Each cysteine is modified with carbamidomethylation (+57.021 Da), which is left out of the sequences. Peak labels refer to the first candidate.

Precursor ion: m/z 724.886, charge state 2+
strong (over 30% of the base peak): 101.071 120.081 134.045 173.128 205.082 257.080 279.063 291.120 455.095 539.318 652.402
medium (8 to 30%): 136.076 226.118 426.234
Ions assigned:
ion	m/z
y(1) +D	134.045
y(2) +A	205.082
b(4)	426.234
b(5) +L	539.318
b(6) +I	652.402
imm. Q	101.071
imm. Y	136.076
Top candidate: SPQLLIYGATSLAD, 90%
Modified residues: none | Formula: C65H105N15O22 | Monoisotopic mass: 1447.7559 Da | Bonds covered: 5 of 13 | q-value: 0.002

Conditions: Derived from Rattus norvegicus. Recorded for this sample: method: nanoLC-MS/MS, data-dependent acquisition, label-free. Cleaved with trypsin.